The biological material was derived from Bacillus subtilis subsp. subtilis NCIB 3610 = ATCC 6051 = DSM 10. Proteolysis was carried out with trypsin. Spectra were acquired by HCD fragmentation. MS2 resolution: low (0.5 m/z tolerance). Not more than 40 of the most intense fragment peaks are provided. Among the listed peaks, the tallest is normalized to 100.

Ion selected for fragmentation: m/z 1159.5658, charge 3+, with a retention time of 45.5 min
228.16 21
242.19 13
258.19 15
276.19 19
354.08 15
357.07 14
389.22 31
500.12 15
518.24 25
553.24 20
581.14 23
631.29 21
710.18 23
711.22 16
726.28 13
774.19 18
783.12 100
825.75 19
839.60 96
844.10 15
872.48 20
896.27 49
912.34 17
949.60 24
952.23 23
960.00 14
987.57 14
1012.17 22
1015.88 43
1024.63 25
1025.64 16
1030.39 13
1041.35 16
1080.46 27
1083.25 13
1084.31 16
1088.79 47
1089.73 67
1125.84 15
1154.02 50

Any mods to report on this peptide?
No, nothing to report.

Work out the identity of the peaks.
276.19 (y2+); 389.22 (y3+); 518.24 (y4+); 631.29 (y5+); 872.48 (y7+); 987.57 (y8+); 844.10 (y14++); 1083.25 (y18++); 1012.17 (y25+++); 228.16 (b2+); 357.07 (b3+); 581.14 (b5+); 710.18 (b6+); 952.23 (b8+); 1080.46 (b9+); 783.12 (b13++); 839.60 (b14++); 896.27 (b15++); 960.00 (b16++); 1024.63 (b17++); 949.60 (b24+++); 1030.39 (b26+++); 258.19 (y2-H2O+); 553.24 (a5+); 1015.88 (b17-H2O++ or b17-NH3++); 1088.79 (y9+ or b18++)

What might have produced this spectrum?
* LNESHEELQMTHDLLKEEPDTDLQLELEK (prob. 0.99)

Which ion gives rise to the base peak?
The identity of the m/z 783.12 peak is b13++: the first 13 residues (LNESHEELQMTHD), charge 2+.

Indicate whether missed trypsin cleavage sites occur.
The missed-cleavage count is 1, with no cut after K16.

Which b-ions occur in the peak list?
b2, b3, b5, b6, b8, b9, b13, b14, b15, b16, b17, b24 and b26.